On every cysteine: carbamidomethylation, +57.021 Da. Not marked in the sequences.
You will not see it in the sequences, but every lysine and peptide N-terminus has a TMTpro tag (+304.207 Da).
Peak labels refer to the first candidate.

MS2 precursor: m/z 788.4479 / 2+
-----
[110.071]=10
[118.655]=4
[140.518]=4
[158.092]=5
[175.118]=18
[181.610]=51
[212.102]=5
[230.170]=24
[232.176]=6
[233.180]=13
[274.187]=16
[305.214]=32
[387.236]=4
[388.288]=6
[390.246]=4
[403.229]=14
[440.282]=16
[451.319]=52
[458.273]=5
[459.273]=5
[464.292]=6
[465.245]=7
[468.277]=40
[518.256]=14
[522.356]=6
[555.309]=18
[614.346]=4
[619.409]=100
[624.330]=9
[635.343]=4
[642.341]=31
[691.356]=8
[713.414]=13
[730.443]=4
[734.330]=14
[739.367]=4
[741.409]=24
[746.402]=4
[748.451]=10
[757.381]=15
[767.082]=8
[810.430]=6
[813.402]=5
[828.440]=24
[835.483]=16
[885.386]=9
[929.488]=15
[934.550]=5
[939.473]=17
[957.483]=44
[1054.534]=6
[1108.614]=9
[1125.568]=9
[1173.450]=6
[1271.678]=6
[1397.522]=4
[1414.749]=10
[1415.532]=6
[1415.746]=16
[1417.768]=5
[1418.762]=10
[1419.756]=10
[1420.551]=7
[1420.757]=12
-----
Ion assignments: y1 +K (451.319), y2 +A (522.356), y3 +P (619.409), y4 +E (748.451), y5 +S (835.483), y6 +V (934.550), y8 +SS (1108.614), b1 +Y (468.277), b2 +S (555.309), b3 +S (642.341), b4 +V (741.409), b5 +S (828.440), b6 +E (957.483), b7 +P (1054.534), b8 +A (1125.568), y4-H2O (730.443), b3-H2O (624.330), b5-H2O (810.430), b6-H2O (939.473), a1 (440.282), a3 (614.346), a4 (713.414), a6 (929.488), tag ion (305.214)
Candidate peptides:
- YSSVSEPAK: very high, 99%
Matched intensity: 57%
Bonds covered: 8 of 8
Source protein: Phospholipase A-2-activating protein (PLAA, Q9Y263)
Location: 775-783
Taxon: Homo sapiens
Measured neutral mass: 1574.881 Da

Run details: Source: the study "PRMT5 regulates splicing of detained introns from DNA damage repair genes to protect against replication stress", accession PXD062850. Derived from Homo sapiens. Protease used: trypsin. Precursors were fragmented using HCD; instrument: Orbitrap Eclipse.